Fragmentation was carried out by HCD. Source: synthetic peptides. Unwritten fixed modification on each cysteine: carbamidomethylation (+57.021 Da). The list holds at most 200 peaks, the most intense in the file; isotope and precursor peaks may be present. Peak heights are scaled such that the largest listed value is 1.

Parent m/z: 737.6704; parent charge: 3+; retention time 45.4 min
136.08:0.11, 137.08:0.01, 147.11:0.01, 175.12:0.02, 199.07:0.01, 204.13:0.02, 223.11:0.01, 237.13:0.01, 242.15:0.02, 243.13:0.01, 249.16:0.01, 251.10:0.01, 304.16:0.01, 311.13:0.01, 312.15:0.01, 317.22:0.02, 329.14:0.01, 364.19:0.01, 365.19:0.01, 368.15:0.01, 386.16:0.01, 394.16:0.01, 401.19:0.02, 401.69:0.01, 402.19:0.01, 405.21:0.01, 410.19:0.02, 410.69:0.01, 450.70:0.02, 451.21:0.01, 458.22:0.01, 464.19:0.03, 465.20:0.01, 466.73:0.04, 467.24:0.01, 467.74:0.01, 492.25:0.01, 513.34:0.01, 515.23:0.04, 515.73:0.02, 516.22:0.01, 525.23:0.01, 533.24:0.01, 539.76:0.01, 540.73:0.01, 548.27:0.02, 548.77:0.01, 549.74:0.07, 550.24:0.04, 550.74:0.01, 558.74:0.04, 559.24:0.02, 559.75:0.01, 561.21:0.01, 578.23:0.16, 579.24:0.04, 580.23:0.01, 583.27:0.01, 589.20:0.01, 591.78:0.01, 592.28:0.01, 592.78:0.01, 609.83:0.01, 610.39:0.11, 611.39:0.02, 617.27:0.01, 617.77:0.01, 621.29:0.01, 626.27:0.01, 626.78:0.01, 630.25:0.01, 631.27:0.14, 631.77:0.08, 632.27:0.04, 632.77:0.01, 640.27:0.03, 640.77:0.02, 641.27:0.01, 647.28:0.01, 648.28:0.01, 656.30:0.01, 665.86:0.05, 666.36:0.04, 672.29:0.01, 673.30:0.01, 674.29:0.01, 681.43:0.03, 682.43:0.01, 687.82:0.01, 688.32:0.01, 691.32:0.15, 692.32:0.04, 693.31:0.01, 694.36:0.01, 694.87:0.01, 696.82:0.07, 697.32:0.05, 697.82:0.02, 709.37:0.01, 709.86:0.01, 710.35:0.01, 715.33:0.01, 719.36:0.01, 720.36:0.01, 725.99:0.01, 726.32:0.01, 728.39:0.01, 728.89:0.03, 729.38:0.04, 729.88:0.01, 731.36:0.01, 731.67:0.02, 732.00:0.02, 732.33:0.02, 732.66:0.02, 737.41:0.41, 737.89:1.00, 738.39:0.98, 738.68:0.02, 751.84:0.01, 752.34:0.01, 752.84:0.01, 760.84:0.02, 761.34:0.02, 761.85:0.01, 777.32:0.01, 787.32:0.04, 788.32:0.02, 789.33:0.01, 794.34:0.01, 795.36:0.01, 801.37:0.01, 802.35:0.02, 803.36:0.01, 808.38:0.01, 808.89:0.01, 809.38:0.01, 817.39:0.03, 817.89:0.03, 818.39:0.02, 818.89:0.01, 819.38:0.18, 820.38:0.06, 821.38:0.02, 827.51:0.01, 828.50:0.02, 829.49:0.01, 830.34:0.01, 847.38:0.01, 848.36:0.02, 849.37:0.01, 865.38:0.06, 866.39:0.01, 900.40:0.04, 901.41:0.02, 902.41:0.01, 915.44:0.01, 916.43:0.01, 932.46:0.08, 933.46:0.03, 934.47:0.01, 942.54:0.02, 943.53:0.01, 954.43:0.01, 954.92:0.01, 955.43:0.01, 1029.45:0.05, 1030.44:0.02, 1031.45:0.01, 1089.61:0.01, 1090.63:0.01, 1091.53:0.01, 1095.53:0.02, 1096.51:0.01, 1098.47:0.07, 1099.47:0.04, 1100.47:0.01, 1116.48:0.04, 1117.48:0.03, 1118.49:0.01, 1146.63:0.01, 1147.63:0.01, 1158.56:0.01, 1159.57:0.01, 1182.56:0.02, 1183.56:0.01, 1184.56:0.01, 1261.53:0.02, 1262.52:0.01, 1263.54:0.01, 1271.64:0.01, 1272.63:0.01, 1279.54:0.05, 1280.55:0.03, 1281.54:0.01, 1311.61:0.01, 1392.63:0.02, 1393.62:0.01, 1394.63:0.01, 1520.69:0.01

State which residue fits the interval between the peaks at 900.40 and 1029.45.
Spacing 129.05 -> glutamate (E), residue mass 129.04.

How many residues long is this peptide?
The peptide has 17 residues.

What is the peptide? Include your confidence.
{"HVQCFDLESYLQLNCER": "confident"}

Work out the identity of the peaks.
y1 = 175.12, y2 = 304.16, y3 = 464.19, y4 = 578.23, y5 = 691.32, y6 = 819.38, y6++ = 410.19, y7 = 932.46, y7++ = 466.73, y8 = 1095.53, y8++ = 548.27, y9 = 1182.56, y9++ = 591.78, y10 = 1311.61, y10++ = 656.30, b2 = 237.13, b4 = 525.23, b5 = 672.29, b6 = 787.32, b6++ = 394.16, b7 = 900.40, b7++ = 450.70, b8 = 1029.45, b8++ = 515.23, b9 = 1116.48, b9++ = 558.74, b10 = 1279.54, b10++ = 640.27, b11 = 1392.63, b11++ = 696.82, b12 = 1520.69, b12++ = 760.84, b13++ = 817.39, y4-NH3 = 561.21, y5-H2O = 673.30, y5-NH3 = 674.29, y6-H2O = 801.37, y6-NH3 = 802.35, y6-H2O++ = 401.19, y7-NH3 = 915.44, y7-NH3++ = 458.22, y8-NH3++ = 539.76, y9-NH3++ = 583.27, b9-H2O = 1098.47, b9-H2O++ = 549.74, b10-H2O = 1261.53, b10-H2O++ = 631.27, b11-H2O++ = 687.82, b12-H2O++ = 751.84, b13-H2O++ = 808.38, prec-H2O+++ = 731.67, internal SY-CO = 223.11, internal LQ = 242.15, internal LE = 243.13, internal SY = 251.10, internal SYL = 364.19, internal YLQ = 405.21, internal SYLQ = 492.25, internal QLNC = 516.22, immonium Y = 136.08, immonium Y iso1 = 137.08, y6-H2O++ iso1 = 401.69, y6-H2O++ iso2 = 402.19, y6++ iso1 = 410.69, b7++ iso1 = 451.21, y3 iso1 = 465.20, y7++ iso1 = 467.24, y7++ iso2 = 467.74, b8++ iso1 = 515.73, y8++ iso1 = 548.77, b9-H2O++ iso1 = 550.24, b9-H2O++ iso2 = 550.74, b9++ iso1 = 559.24, b9++ iso2 = 559.75, y4 iso1 = 579.24, y9++ iso1 = 592.28, y9++ iso2 = 592.78, b10-H2O++ iso1 = 631.77, b10-H2O++ iso2 = 632.27, b10-H2O++ iso3 = 632.77, b10++ iso1 = 640.77, b10++ iso2 = 641.27, b11-H2O++ iso1 = 688.32, y5 iso1 = 692.32, b11++ iso1 = 697.32, b11++ iso2 = 697.82, prec-H2O+++ iso1 = 732.00, b12++ iso1 = 761.34, b6 iso1 = 788.32, b6 iso2 = 789.33, y6-NH3 iso1 = 803.36, b13-H2O++ iso1 = 808.89, b13++ iso1 = 817.89, b13++ iso2 = 818.39, b13++ iso3 = 818.89, y6 iso1 = 820.38, y6 iso2 = 821.38, b7 iso1 = 901.41, b7 iso2 = 902.41, y7 iso1 = 933.46, y7 iso2 = 934.47, b9-H2O iso1 = 1099.47, b9-H2O iso2 = 1100.47, b9 iso1 = 1117.48, b9 iso2 = 1118.49, y9 iso1 = 1183.56, y9 iso2 = 1184.56, b10-H2O iso1 = 1262.52, b10-H2O iso2 = 1263.54, b10 iso1 = 1280.55, b11 iso1 = 1393.62, b11 iso2 = 1394.63

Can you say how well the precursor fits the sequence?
+0.4 ppm, based on a calculated m/z of 737.6701.